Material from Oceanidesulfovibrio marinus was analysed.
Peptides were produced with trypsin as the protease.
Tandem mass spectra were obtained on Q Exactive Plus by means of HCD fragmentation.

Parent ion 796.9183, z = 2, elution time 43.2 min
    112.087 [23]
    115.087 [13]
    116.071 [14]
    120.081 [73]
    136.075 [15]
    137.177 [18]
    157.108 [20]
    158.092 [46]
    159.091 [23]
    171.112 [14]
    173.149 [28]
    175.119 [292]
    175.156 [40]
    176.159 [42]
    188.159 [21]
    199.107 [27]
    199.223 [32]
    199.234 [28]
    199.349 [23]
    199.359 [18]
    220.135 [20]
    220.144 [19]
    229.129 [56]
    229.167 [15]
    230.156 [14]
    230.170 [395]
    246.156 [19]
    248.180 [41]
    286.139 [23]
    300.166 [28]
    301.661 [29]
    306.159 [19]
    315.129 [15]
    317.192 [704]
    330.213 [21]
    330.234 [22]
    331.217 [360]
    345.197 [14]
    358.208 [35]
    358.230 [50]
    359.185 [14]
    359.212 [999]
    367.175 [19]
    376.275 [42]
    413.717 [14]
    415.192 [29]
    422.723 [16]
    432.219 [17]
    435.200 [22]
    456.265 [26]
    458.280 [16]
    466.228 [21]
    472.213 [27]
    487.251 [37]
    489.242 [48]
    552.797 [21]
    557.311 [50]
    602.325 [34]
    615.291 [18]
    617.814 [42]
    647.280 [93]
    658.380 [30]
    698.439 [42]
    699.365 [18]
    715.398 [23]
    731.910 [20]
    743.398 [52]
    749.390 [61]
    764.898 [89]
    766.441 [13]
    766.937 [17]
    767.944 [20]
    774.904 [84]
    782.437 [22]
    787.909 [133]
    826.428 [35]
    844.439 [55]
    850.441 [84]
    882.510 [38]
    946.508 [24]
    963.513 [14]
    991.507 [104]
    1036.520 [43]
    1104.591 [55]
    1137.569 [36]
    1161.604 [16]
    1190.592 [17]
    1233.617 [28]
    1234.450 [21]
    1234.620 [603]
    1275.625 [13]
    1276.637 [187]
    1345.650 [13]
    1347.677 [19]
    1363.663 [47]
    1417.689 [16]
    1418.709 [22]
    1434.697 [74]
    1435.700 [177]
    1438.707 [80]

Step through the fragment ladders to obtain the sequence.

The precursor at m/z 796.9183 with charge 2+ has a neutral mass of 1591.822 Da.

Take water plus a proton (19.018) as the start and read the y series from the C-terminus:
y1 175.119: +156.101 = R
y2 246.156: +71.037 = A
y3 317.192: +71.036 = A
y4 432.219: +115.027 = D
y5 489.242: +57.023 = G
y6 602.325: +113.083 = L/I
y7 749.390: +147.065 = F
y8 850.441: +101.051 = T
y9 1036.520: +186.079 = W
y10 1137.569: +101.049 = T
y11 1234.620: +97.051 = P
Delta mass, final y ion to intact peptide (MH+): 358.21 = E with the terminal +229.16

b ions in order from the N-terminus, measured from a proton (1.007):
b1 359.212: +358.205 = E with the terminal +229.16
b2 456.265: +97.053 = P
b3 557.311: +101.046 = T
b4 743.398: +186.087 = W
b5 844.439: +101.041 = T
b6 991.507: +147.068 = F
b7 1104.591: +113.084 = L/I
b8 1161.604: +57.013 = G
b9 1276.637: +115.033 = D
b10 1347.677: +71.040 = A
b11 1418.709: +71.032 = A
Gap from the last b ion to MH+ - H2O: 156.11 = R

The matched sequence, (+229.16)-EPTWTFIGDAAR, has a theoretical mass of 1591.820 Da. The steps do not tell L from I, so the letters chosen there are not shown by the ladders.

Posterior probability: 0.99
Fragment assignments: y1+ 175.119, y2+ 246.156, y3+ 317.192, y4+ 432.219, y5+ 489.242, y6+ 602.325, y7+ 749.390, y8+ 850.441, y9+ 1036.520, y10+ 1137.569, y11+ 1234.620, y11++ 617.814, b1+ 359.212, b2+ 456.265, b3+ 557.311, b4+ 743.398, b5+ 844.439, b6+ 991.507, b7+ 1104.591, b8+ 1161.604, b9+ 1276.637, b10+ 1347.677, b11+ 1418.709, y1-H2O+ 157.108, y1-NH3+ 158.092, y2-NH3+ 229.129, y3-NH3+ 300.166, y4-NH3+ 415.192, y5-NH3+ 472.213, b5-H2O+ 826.428, a1+ 331.217, a4+ 715.398, a6+ 963.513, precursor-H2O++ 787.909, internal IG 171.112, internal PT 199.107, internal IGD 286.139, internal GDAA 315.129, internal WTF 435.200, imm(R-NH3) 112.087, imm(F) 120.081, imm(W) 159.091, intact tag 230.170